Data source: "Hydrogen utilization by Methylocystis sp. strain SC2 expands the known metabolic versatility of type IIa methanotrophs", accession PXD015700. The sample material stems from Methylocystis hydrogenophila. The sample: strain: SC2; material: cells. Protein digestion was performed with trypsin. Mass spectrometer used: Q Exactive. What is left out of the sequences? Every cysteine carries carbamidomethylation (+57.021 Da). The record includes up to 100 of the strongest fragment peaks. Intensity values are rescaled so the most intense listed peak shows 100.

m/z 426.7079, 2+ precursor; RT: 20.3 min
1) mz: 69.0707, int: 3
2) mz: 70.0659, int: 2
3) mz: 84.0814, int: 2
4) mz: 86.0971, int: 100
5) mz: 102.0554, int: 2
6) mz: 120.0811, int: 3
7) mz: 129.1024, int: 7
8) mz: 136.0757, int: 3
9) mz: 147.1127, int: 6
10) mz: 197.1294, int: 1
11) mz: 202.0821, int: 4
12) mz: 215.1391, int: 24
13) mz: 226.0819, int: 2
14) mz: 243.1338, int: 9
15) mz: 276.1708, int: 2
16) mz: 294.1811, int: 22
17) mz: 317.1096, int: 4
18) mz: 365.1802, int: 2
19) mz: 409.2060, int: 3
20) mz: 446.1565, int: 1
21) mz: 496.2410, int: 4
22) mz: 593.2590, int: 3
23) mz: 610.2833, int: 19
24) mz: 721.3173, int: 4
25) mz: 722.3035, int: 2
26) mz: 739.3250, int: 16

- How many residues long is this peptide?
  Residues: 7.

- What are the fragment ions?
  147.1127 (y1 +K); 294.1811 (y2 +F); 409.2060 (y3 +D); 496.2410 (y4 +S); 610.2833 (y5 +N); 739.3250 (y6 +E); 243.1338 (b2 +IE); 129.1024 (y1-H2O); 276.1708 (y2-H2O); 593.2590 (y5-NH3); 721.3173 (y6-H2O); 722.3035 (y6-NH3); 215.1391 (a2); 202.0821 (int NS); 317.1096 (int NSD); 84.0814 (Imm-K-NH3); 86.0971 (Imm-L/I); 102.0554 (Imm-E); 120.0811 (Imm-F)

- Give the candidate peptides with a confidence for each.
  {"IENSDFK": "99%"}

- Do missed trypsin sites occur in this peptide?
  No, none.

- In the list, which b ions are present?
  b2.